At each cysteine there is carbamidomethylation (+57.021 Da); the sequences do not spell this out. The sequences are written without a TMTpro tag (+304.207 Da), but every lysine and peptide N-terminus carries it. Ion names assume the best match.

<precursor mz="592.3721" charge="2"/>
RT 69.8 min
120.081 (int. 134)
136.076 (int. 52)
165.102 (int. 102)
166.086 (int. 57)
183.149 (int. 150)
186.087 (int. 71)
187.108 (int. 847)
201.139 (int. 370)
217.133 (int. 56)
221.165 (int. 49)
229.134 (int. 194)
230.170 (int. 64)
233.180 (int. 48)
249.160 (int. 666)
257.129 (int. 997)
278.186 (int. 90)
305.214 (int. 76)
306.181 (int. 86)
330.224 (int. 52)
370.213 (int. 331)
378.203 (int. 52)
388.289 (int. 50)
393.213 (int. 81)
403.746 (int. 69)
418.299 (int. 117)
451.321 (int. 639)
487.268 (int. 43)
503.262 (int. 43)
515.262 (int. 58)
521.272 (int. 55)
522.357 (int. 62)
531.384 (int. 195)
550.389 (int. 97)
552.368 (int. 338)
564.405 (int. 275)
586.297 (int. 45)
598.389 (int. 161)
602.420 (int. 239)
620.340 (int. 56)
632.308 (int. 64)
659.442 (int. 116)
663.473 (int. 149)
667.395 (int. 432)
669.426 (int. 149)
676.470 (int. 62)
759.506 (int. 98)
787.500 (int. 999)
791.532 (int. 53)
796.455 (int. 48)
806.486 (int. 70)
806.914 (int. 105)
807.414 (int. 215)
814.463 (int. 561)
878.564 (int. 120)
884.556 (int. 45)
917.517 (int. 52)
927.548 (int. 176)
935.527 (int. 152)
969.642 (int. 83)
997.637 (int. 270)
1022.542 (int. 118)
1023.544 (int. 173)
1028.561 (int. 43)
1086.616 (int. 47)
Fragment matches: y2 (187.108); b1 (418.299); b2 (531.384); b3 (602.420); b4 (659.442); b5 (787.500); b6 (884.556); b7 (997.637); a5 (759.506); a7 (969.642); whole tag (305.214)
Likeliest peptide: LLAGQPLPA, 99%
Mods: only the fixed ones | Matched intensity: 27% | Backbone bonds with an ion: 7 of 8 | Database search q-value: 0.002 | Taxon: Mus musculus | Neutral mass: 1182.730 Da | Order not shown by the fragments: P8-A9

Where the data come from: The sample was taken from Mus musculus. Conditions of this sample: extract: streptavidin-enriched biotinylated proteins; fraction: fraction 7. The digesting enzyme was trypsin. The technique used to fragment the peptides was HCD.